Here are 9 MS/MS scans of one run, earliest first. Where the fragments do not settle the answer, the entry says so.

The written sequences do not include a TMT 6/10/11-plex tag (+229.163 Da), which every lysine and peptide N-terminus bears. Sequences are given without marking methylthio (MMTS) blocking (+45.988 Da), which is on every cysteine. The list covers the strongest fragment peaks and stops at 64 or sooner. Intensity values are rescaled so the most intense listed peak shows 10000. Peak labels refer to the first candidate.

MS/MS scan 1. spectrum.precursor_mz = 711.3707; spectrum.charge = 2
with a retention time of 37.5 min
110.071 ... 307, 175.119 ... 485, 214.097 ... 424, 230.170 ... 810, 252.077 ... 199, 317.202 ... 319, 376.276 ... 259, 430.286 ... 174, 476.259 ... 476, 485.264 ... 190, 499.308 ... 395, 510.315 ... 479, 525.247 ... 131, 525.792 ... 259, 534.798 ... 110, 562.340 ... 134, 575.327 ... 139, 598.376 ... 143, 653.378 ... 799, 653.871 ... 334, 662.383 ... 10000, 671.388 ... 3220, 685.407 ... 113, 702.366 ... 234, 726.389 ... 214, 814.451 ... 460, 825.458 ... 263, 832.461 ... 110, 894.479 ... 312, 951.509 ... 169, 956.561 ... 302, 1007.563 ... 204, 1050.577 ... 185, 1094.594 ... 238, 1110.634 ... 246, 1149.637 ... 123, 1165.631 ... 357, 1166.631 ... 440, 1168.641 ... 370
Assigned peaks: {"imm. H": 110.071, "y1": 175.119, "cleaved tag": 230.170, "b1": 317.202, "b2": 430.286, "b7-H3PO4 2+": 476.259, "b3-H3PO4": 499.308, "y4": 510.315, "b7 2+": 525.247, "b8-H3PO4 2+": 525.792, "b9-H3PO4 2+": 575.327, "b4-H3PO4": 598.376, "prec-H3PO4 2+": 662.383, "b5-H3PO4": 685.407, "prec-H2O 2+": 702.366, "y6": 726.389, "b6-H3PO4": 814.451, "y7": 825.458, "y8-H3PO4": 894.479, "b7-H3PO4": 951.509, "y9-H3PO4": 1007.563, "b8-H3PO4": 1050.577, "b9-H3PO4": 1149.637}
Best match: SIS(+79.97)VSEHVVR [near certain]
Error: -0.7 ppm
Residues the ladder does not order: S5-E6

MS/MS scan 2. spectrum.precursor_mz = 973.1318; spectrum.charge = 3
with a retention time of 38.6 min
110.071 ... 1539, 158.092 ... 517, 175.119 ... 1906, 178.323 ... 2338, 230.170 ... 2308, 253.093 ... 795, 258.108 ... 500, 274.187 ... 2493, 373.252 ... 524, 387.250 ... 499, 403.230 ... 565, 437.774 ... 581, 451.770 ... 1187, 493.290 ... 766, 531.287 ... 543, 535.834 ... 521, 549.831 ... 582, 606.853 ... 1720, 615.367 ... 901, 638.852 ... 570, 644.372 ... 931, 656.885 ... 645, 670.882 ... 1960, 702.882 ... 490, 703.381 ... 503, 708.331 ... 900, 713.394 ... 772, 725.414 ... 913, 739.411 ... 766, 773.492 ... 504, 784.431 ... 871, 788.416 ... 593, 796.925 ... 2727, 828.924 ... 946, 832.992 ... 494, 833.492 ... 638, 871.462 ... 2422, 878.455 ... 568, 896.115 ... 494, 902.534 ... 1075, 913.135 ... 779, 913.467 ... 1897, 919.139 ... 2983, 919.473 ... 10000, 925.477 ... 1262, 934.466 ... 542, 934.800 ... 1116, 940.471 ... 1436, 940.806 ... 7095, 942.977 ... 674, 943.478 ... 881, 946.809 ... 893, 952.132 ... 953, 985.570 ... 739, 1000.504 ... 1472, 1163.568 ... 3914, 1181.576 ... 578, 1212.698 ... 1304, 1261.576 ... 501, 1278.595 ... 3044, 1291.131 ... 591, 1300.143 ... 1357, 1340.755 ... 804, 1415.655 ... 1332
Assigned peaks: {"imm. H": 110.071, "y1-NH3": 158.092, "y1": 175.119, "cleaved tag": 230.170, "y2": 274.187, "b3 2+": 387.250, "y3": 403.230, "b4 2+": 451.770, "y4": 531.287, "b7 2+": 638.852, "y5": 644.372, "b8 2+": 702.882, "b8 2+ isotope": 703.381, "y12-H3PO4 2+": 708.331, "y6-H3PO4": 713.394, "b3": 773.492, "y7-H3PO4": 784.431, "b10 2+": 828.924, "y8-H3PO4": 871.462, "b4": 902.534, "prec-H3PO4 3+": 940.471, "b5-CH4SO": 985.570, "y9-H3PO4": 1000.504, "y10-H3PO4": 1163.568, "b7-CH4SO": 1212.698, "y11-H3PO4": 1278.595, "b8-CH4SO": 1340.755, "y12-H3PO4": 1415.655}
Best match: GKEEM(+15.99)LNQHDYESAS(+79.97)LQEVR [near certain]
Error: +0.2 ppm
Residues the ladder does not order: G1-E3, M5-N7, H9-D10, Y11-S15

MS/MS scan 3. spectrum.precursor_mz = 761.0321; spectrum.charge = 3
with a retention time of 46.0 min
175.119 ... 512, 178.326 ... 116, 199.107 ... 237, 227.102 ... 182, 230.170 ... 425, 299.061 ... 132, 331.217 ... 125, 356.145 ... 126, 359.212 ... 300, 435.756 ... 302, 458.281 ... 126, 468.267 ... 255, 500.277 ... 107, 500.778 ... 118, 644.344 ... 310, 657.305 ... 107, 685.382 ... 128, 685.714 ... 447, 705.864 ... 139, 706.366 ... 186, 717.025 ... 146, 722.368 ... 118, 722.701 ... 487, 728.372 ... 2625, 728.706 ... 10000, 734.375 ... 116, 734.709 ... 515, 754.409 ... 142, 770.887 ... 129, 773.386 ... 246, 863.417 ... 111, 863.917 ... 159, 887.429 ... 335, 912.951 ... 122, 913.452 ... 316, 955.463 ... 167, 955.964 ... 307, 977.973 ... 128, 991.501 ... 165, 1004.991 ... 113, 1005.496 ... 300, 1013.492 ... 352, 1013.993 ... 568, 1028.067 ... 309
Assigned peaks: {"y1": 175.119, "cleaved tag": 230.170, "a1": 331.217, "b1": 359.212, "y7 2+": 435.756, "b2": 458.281, "y4": 468.267, "y8 2+": 500.277, "y8 2+ isotope": 500.778, "b4": 644.344, "y12-H3PO4 2+": 705.864, "y12-H3PO4 2+ isotope": 706.366, "prec-H3PO4 3+": 728.372, "y6-NH3": 754.409, "b5": 773.386, "y15-H3PO4 2+": 863.417, "y15-H3PO4 2+ isotope": 863.917, "b6": 887.429, "y16-H3PO4 2+": 912.951, "b15-H3PO4 2+": 955.463, "b15-H3PO4 2+ isotope": 955.964, "b16-H3PO4 2+": 1004.991}
Best match: EVGEENVS(+79.97)EEVFRGHVR [near certain]
Error: +0.3 ppm
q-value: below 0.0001
Residues the ladder does not order: G3-E4, V7-E9, V11-R13, G14-V16

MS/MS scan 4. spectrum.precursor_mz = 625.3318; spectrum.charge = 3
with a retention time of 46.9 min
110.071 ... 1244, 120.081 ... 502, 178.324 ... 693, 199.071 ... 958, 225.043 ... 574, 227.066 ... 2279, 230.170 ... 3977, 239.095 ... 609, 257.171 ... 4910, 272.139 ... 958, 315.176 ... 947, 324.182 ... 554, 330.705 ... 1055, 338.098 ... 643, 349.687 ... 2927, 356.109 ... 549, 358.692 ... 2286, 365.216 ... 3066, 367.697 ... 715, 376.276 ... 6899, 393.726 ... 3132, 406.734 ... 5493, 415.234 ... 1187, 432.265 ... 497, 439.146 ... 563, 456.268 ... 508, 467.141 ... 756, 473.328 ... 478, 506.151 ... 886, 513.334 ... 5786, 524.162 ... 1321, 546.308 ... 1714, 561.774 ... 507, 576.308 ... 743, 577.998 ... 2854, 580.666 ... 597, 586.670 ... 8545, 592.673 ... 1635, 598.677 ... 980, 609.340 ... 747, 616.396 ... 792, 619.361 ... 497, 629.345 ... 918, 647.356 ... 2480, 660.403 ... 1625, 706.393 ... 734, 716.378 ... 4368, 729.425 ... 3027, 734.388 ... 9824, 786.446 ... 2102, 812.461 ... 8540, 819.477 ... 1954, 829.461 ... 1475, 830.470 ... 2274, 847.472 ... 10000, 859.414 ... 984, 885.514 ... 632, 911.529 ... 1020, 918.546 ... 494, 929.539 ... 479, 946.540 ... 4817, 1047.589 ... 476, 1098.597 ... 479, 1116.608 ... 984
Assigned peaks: {"imm. H": 110.071, "imm. F": 120.081, "cleaved tag": 230.170, "y2 2+": 257.171, "y3 2+": 330.705, "y4-H3PO4 2+": 365.216, "y1": 376.276, "b2": 432.265, "y2": 513.334, "b3": 546.308, "prec-H3PO4 3+": 592.673, "a4": 619.361, "b4-H2O": 629.345, "b4": 647.356, "y3": 660.403, "a5": 706.393, "b5-H2O": 716.378, "y4-H3PO4": 729.425, "b5": 734.388, "a6": 819.477, "b6-H2O": 829.461, "y5-H3PO4": 830.470, "b6": 847.472, "a7": 918.546, "y6-H3PO4": 929.539, "b7": 946.540, "b8": 1047.589, "b9-H3PO4": 1116.608}
Best match: TTNTSLVTS(+79.97)FHK [near certain]
Error: -0.9 ppm
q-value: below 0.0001
Residues the ladder does not order: T1-T2

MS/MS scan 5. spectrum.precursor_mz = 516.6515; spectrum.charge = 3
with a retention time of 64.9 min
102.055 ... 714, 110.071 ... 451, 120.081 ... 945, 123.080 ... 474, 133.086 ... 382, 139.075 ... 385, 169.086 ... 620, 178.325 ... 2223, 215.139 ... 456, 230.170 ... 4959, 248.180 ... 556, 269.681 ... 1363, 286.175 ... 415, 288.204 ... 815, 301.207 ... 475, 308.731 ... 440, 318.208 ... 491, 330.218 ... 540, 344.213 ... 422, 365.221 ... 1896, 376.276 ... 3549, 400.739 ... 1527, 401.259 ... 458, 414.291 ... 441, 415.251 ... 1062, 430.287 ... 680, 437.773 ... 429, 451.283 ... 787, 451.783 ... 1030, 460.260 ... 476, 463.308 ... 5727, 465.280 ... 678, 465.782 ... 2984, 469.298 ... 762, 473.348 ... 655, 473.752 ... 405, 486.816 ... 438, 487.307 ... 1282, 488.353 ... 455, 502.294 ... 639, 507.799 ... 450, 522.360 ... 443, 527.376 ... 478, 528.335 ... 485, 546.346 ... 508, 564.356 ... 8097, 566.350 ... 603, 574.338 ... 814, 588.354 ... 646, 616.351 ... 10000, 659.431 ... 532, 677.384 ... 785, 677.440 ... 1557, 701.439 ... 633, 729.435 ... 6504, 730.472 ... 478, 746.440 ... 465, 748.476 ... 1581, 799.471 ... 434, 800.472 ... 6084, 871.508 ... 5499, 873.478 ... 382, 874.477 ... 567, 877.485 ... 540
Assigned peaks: {"imm. E": 102.055, "int LT": 215.139, "cleaved tag": 230.170, "int ALT": 286.175, "y4-H2O 2+": 330.218, "y1": 376.276, "y6-H2O 2+": 401.259, "b2": 430.287, "y2": 463.308, "b3-H2O": 469.298, "b3": 487.307, "y3-H2O": 546.346, "y3": 564.356, "a4": 588.354, "b4": 616.351, "y4-H2O": 659.431, "y4": 677.440, "a5": 701.439, "b5": 729.435, "y5-H2O": 730.472, "y5": 748.476, "b6": 800.472, "b7": 871.508}
Best match: SLGEIAALTSK [near certain]
Error: -0.6 ppm
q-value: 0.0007
Residues the ladder does not order: S1-L2

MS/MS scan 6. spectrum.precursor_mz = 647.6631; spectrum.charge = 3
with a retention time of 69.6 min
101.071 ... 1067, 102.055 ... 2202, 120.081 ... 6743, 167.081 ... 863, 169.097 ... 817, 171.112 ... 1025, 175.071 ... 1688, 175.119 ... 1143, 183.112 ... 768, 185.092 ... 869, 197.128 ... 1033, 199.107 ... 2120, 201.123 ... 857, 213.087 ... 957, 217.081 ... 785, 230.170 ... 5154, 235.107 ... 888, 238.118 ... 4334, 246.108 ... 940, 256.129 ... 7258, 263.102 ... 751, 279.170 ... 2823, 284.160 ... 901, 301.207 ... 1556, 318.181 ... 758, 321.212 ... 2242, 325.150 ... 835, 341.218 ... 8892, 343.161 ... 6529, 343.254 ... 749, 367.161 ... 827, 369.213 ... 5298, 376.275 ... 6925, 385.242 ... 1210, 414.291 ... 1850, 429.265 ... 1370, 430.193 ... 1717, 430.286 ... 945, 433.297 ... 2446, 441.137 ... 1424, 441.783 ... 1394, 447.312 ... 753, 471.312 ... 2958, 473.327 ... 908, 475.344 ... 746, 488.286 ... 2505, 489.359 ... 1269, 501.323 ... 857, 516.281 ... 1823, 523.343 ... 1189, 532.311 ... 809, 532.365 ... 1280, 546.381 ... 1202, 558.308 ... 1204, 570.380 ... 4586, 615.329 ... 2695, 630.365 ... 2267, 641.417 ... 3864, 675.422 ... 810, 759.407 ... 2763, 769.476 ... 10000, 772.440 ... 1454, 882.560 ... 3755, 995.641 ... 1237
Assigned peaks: {"imm. Q": 101.071, "imm. E": 102.055, "y2-H3PO4": 175.071, "cleaved tag": 230.170, "int SPA-H2O": 238.118, "y3-H3PO4": 246.108, "int SPA": 256.129, "y4-H3PO4": 343.161, "b1": 343.254, "y5-H3PO4": 430.193, "y4": 441.137, "b2": 471.312, "b3": 570.380, "b4": 641.417, "b5": 769.476, "b6": 882.560, "b7": 995.641}
Best match: IQVAQLLSTTESPAS(+79.97)S [likely]; else IQVAQLLSTTESPASS(+79.97) [long shot]
Positional isomers that this scan does not fully resolve.

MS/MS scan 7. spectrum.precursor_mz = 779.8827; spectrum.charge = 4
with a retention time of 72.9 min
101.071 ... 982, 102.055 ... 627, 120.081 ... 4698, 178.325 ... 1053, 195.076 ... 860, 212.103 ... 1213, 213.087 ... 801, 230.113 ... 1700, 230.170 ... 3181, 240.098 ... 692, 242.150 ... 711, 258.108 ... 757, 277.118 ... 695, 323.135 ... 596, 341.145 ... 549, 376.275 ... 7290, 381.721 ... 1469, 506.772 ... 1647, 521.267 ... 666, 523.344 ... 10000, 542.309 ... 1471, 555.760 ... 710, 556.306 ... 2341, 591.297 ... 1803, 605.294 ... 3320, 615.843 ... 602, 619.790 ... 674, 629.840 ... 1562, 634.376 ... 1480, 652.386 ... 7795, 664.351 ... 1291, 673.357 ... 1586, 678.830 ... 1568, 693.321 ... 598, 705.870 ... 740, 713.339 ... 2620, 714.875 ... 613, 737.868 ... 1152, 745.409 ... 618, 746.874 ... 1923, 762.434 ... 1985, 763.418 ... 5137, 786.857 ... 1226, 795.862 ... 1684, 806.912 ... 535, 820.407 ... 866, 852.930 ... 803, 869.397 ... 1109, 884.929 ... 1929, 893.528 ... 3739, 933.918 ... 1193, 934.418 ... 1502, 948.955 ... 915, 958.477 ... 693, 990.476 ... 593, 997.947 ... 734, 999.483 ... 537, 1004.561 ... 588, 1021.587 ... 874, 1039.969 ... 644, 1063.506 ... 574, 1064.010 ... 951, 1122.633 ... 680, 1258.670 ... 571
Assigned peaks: {"imm. Q": 101.071, "imm. E": 102.055, "imm. F": 120.081, "int QT-H2O": 212.103, "int QT": 230.113, "cleaved tag": 230.170, "int EQ-H2O": 240.098, "int QI": 242.150, "int EQ": 258.108, "int FE": 277.118, "y1": 376.275, "y4-H2O 2+": 381.721, "b8-H3PO4 2+": 506.772, "y2": 523.344, "b8 2+": 555.760, "b9-H3PO4 2+": 556.306, "b9 2+": 605.294, "b10-H3PO4 2+": 629.840, "y3-H2O": 634.376, "y3": 652.386, "b11-H3PO4 2+": 673.357, "b10 2+": 678.830, "b11-H2O 2+": 713.339, "b12-H3PO4 2+": 746.874, "y4-H2O": 762.434, "y4-NH3": 763.418, "b12-H2O 2+": 786.857, "b12 2+": 795.862, "b13-H3PO4 2+": 820.407, "b13 2+": 869.397, "b14-H3PO4 2+": 884.929, "y5": 893.528, "b14 2+": 933.918, "b14 2+ isotope": 934.418, "b15-H3PO4 2+": 948.955, "b15 2+": 997.947, "b16-H3PO4 2+": 999.483, "y6-NH3": 1004.561, "y6": 1021.587, "b17-H3PO4 2+": 1063.506, "b17-H3PO4 2+ isotope": 1064.010, "y7": 1122.633, "b10-H3PO4": 1258.670}
Best match: RIEGGSS(+79.97)NVFSM(+15.99)FEQTQIQEFK [toss-up]; else RIEGGS(+79.97)SNVFSM(+15.99)FEQTQIQEFK [toss-up]
Positional isomers that this scan does not fully resolve.

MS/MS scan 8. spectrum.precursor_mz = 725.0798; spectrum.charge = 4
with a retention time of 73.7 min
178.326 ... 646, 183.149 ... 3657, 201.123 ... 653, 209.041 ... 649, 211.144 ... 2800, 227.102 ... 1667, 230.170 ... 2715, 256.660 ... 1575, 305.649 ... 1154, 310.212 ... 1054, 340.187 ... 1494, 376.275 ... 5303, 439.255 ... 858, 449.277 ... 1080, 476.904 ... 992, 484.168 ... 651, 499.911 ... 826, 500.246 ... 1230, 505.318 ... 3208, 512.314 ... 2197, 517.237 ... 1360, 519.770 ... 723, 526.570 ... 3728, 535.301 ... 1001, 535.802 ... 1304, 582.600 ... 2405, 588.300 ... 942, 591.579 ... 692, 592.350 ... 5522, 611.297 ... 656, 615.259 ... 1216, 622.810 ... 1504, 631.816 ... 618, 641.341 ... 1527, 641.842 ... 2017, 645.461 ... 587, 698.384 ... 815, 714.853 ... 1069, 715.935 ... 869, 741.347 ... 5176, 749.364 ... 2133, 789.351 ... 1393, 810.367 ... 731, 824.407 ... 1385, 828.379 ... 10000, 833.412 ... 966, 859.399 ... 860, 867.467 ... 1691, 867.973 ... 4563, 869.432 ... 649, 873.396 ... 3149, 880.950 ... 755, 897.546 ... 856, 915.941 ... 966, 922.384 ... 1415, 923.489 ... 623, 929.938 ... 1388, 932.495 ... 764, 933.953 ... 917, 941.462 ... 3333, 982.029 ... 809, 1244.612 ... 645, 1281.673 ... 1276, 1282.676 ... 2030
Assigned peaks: {"int IS": 201.123, "cleaved tag": 230.170, "b3-H3PO4 2+": 256.660, "b3 2+": 305.649, "y1": 376.275, "y2": 505.318, "b3-H3PO4": 512.314, "b7 2+": 519.770, "b8 2+": 588.300, "b13 3+": 591.579, "y3": 592.350, "b14 3+": 615.259, "b9-H3PO4 2+": 622.810, "b11-H3PO4 2+": 714.853, "y4": 741.347, "b12-H3PO4 2+": 789.351, "y5-H2O": 810.367, "y5": 828.379, "b14-H3PO4 2+": 873.396, "b14 2+": 922.384, "b15-H3PO4 2+": 929.938, "y6": 941.462, "b9-H3PO4": 1244.612}
Best match: RGS(+79.97)PAFLHS(+79.97)PSCPAIISCSEK [very likely]
Error: -1.8 ppm
Residues the ladder does not order: R1-S3, P4-L7, S9-P13

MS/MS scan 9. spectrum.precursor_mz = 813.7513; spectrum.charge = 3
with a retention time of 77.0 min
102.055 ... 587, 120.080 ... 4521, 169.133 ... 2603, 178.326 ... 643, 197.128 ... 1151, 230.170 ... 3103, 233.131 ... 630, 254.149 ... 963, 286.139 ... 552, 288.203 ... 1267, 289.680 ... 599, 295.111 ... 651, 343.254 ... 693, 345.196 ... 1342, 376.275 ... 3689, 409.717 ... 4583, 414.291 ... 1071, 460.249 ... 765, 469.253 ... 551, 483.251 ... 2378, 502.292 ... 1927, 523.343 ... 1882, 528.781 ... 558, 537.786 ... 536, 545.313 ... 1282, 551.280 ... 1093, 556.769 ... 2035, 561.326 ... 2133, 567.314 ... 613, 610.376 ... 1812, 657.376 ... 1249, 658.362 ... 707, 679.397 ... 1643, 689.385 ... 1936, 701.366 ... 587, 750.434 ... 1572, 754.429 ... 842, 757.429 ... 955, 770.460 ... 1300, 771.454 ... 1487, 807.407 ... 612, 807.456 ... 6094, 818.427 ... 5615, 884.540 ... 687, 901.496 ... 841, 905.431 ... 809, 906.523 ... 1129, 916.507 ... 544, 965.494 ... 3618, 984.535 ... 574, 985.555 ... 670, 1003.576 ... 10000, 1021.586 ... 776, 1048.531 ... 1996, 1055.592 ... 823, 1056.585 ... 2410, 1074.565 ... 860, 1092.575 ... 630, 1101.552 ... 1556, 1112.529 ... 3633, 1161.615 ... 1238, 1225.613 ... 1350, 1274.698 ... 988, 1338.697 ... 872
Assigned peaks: {"imm. E": 102.055, "imm. F": 120.080, "int PV-CO": 169.133, "int PV": 197.128, "cleaved tag": 230.170, "int PVG": 254.149, "int FM(+15.99)": 295.111, "b1": 343.254, "y1": 376.275, "b2": 414.291, "y8-H3PO4 2+": 502.292, "y2": 523.343, "y8 2+": 551.280, "b3": 561.326, "y3": 610.376, "y4-H3PO4": 679.397, "b4": 689.385, "y5-H3PO4": 750.434, "b5-CH4SO": 754.429, "y6-H3PO4": 807.456, "b5": 818.427, "b6-CH4SO": 901.496, "y6": 905.431, "y7-H3PO4": 906.523, "b6": 965.494, "y8-H3PO4": 1003.576, "b7-CH4SO": 1048.531, "y8": 1101.552, "b7": 1112.529, "b8-CH4SO": 1161.615, "b8": 1225.613, "b9-CH4SO": 1274.698, "b9": 1338.697}
Best match: LAM(+15.99)QEFM(+15.99)ILPVGAS(+79.97)SFK [near certain]
Error: -3.1 ppm
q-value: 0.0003
Residues the ladder does not order: P10-V11, G12-S14

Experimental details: The sample derives from Mus musculus. Sample details: strain: C57BL/6J; material: quadriceps muscle; extract: TiO2 phosphopeptide enrichment (acetyl-lysine flow-through); sex: female; mixed groups: young, aged, aged + Corylin, pooled reference. Protein digestion was performed with trypsin. Tandem mass spectra were obtained on Orbitrap Fusion Lumos.